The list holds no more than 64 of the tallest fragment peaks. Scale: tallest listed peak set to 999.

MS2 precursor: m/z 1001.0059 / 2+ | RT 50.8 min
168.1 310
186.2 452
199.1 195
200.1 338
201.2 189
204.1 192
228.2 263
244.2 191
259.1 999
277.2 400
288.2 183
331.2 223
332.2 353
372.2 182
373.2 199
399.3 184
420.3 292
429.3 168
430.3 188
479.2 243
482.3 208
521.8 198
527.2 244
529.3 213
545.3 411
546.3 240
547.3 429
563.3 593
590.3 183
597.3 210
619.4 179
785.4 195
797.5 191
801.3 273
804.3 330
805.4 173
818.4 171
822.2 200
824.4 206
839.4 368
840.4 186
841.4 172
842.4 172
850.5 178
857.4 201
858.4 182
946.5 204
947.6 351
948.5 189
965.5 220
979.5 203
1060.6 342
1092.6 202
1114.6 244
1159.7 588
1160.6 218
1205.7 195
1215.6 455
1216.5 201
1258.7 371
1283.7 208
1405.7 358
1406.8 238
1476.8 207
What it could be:
1) YTPYAFVVLEVDNSDLR 99%
Chemical formula: C92H137N21O29
Intensity explained: 21%
Bond coverage: 8 of 16
Protein match: DUF35 domain-containing protein (Nmar_1630, A9A648)
Protein positions: 77-93
Organism: Nitrosopumilus maritimus
Fragment matches: 288.2 y(2), 818.4 y(7), 824.4 b(7)-H2O, 842.4 b(7), 947.6 y(8), 948.5 y(8) 13C, 1060.6 y(9), 1159.7 y(10), 1160.6 y(10) 13C, 1258.7 y(11), 1405.7 y(12), 1406.8 y(12) 13C, 1476.8 y(13)

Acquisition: Organism: Nitrosopumilus maritimus SCM1. Recorded for this sample: strain: SCM1; material: whole cells; medium: trace metal clean medium with 1 mM ammonia. The digestion used trypsin. Spectra from Orbitrap Fusion. Fragments were measured at unit resolution, so match them within 0.5 m/z.